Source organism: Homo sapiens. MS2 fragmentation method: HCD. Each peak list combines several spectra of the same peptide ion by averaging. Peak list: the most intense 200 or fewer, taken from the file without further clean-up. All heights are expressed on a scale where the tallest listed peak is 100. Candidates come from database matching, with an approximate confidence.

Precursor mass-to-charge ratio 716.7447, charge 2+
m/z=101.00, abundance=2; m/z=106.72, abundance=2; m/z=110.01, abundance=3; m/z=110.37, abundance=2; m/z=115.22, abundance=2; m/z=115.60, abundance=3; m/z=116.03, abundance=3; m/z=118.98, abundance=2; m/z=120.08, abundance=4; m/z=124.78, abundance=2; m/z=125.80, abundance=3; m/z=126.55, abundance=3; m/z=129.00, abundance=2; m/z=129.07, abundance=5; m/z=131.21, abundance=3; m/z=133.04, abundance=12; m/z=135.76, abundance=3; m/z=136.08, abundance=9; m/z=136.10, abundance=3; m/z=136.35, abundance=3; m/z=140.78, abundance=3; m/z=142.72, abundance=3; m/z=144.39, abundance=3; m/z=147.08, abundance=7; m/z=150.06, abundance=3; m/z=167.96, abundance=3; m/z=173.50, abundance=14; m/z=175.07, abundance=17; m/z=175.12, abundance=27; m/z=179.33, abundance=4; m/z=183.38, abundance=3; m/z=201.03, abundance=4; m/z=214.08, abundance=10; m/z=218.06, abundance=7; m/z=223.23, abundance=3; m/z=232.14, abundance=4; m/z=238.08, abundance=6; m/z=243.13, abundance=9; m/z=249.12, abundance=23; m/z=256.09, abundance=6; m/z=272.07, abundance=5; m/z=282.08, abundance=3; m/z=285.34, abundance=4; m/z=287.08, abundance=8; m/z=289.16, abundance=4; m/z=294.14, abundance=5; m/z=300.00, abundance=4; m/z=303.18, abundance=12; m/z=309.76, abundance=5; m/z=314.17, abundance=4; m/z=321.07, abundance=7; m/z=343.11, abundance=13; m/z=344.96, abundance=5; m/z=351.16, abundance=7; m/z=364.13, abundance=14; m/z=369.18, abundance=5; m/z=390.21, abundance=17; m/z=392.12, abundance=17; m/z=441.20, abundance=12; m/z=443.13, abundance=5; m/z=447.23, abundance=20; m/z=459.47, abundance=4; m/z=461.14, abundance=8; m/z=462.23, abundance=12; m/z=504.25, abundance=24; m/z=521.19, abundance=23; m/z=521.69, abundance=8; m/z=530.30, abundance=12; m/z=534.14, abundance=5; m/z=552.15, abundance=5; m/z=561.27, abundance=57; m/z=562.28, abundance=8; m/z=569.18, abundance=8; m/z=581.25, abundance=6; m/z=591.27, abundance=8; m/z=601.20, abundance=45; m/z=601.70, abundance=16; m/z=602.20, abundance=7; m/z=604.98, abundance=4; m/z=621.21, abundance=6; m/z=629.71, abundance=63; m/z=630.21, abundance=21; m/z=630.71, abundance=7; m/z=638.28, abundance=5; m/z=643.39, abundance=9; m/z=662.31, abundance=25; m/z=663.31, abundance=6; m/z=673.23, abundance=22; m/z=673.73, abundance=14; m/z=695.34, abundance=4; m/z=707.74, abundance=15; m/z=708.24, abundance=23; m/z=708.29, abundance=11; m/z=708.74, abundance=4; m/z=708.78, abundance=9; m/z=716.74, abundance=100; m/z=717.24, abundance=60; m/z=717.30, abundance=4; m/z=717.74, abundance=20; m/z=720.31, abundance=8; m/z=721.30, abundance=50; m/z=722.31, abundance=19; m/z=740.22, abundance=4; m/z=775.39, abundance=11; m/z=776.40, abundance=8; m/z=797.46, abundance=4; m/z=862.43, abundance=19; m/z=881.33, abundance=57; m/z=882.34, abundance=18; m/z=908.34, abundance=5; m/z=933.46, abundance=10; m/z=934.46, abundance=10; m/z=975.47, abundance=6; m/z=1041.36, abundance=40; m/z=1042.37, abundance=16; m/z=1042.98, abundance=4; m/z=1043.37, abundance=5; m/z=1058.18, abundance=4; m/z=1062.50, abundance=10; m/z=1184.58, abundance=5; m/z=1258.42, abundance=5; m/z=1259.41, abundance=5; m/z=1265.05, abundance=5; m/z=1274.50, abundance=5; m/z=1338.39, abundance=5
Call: SSGC(+57.02)C(+57.02)C(+57.02)C(+57.02)GGGSQR
P(correct): 0.99
Elemental formula: C48H81N21O22S4; Theoretical neutral mass: 1431.4748 Da; Explained intensity: 64%; Bonds covered: 12 of 12; From protein: Cysteine-rich C-terminal protein 1 (CRCT1, Q9UGL9); Position in protein: 72-84; Species: Homo sapiens; Stretches of unproven order: none
Marked peaks:
m/z 716.74: parent++
m/z 629.71: y11++
m/z 717.24: parent++ iso1
m/z 881.33: y8
m/z 561.27: y6
m/z 721.30: y7
m/z 601.20: y10++
m/z 1041.36: y9
m/z 175.12: y1
m/z 504.25: y5
m/z 708.24: parent-H2O++ iso1
m/z 521.19: y9++
m/z 673.23: y12++
m/z 630.21: y11++ iso1
m/z 717.74: parent++ iso2
m/z 447.23: y4
m/z 722.31: y7 iso1
m/z 882.34: y8 iso1
m/z 175.07: b2
m/z 392.12: b4
m/z 390.21: y3
m/z 601.70: y10++ iso1
m/z 1042.37: y9 iso1
m/z 707.74: parent-H2O++
m/z 673.73: y12++ iso1
m/z 364.13: a4
m/z 303.18: y2
m/z 133.04: imm(C(cam))
m/z 214.08: b3-H2O
m/z 562.28: y6 iso1
m/z 521.69: y9++ iso1
m/z 321.07: int C(+57.02)C(+57.02)
m/z 147.08: a2
m/z 630.71: y11++ iso2
m/z 602.20: y10++ iso2
m/z 218.06: int GC(+57.02)
m/z 534.14: b5-H2O
m/z 1043.37: y9 iso2
m/z 552.15: b5
m/z 708.74: parent-H2O++ iso2